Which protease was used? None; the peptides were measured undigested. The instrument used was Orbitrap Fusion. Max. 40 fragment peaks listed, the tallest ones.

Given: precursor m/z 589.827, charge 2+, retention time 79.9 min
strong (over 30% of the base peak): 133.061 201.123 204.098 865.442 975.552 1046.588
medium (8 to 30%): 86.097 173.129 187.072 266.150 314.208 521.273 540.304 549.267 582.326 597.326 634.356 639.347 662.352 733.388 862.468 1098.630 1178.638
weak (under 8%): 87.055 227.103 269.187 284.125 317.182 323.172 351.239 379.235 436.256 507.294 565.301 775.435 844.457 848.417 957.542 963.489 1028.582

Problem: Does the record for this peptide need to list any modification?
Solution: No reportable modification.

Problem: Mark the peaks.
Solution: 133.061 = y1; 204.098 = y2; 317.182 = y3; 582.326 = y6; 639.347 = y7; 865.442 = y9; 201.123 = b2; 314.208 = b3; 540.304 = b5; 597.326 = b6; 862.468 = b9; 975.552 = b10; 1046.588 = b11; 187.072 = y2-NH3; 565.301 = y6-NH3; 848.417 = y9-NH3; 844.457 = b9-H2O; 957.542 = b10-H2O; 1028.582 = b11-H2O; 173.129 = a2; 1178.638 = prec; 227.103 = internal PE; 266.150 = internal PPA; 284.125 = internal PEG; 323.172 = internal GPPA; 379.235 = internal PPAI; 549.267 = internal PEGPPA; 86.097 = Imm-L/I; 87.055 = Imm-N

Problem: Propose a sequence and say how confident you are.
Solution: {"SLLPEGPPAIAN": "99%"}